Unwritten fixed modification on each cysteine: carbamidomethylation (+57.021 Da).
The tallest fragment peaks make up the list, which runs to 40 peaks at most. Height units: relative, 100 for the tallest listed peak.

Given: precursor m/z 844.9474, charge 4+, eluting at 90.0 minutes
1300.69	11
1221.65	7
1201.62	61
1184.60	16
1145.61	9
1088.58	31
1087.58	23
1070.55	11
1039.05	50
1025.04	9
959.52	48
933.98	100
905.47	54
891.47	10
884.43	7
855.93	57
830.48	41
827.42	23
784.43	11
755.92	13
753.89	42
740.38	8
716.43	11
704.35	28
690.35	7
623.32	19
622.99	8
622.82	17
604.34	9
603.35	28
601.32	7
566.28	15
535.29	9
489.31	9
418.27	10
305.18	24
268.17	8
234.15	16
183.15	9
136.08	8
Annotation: 234.15 y2 +SK | 305.18 y3 +A | 418.27 y4 +L | 489.31 y5 +A | 603.35 y6 +N | 716.43 y7 +I | 830.48 y8 +N | 959.52 y9 +E | 1087.58 y10 +Q | 1201.62 y11 +N | 601.32 y11++ | 1300.69 y12 +V | 755.92 y14++ +PL | 784.43 y15++ +G | 740.38 b6 | 566.28 b9++ +YLD | 622.82 b10++ +I | 704.35 b11++ +Y | 753.89 b12++ +V | 827.42 b13++ +F | 855.93 b14++ +G | 905.47 b15++ +V | 933.98 b16++ +G | 622.99 b16+++ | 1039.05 b18++ +PL | 1088.58 b19++ +V | 1145.61 b20++ +N | 1070.55 y10-NH3 | 535.29 y10-H2O++ | 1184.60 y11-NH3 | 268.17 internal GPL | 136.08 imm(Y) | 623.32 b16+++ M+1
Possible sequences: {"KNPREDYLDIYVFGVGPLVNQENINALASK": "almost certain, 99%"}
Modified residues: none
Molecular formula: C152H238N40O47
Monoisotopic mass: 3375.7463 Da
Observed mass: 3375.760 Da
Order taken from the database: K1-D6, Y7-D9, P17-L18, S29-K30

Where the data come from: The sample was digested using trypsin. Spectra were recorded on Orbitrap Fusion Lumos using HCD fragmentation.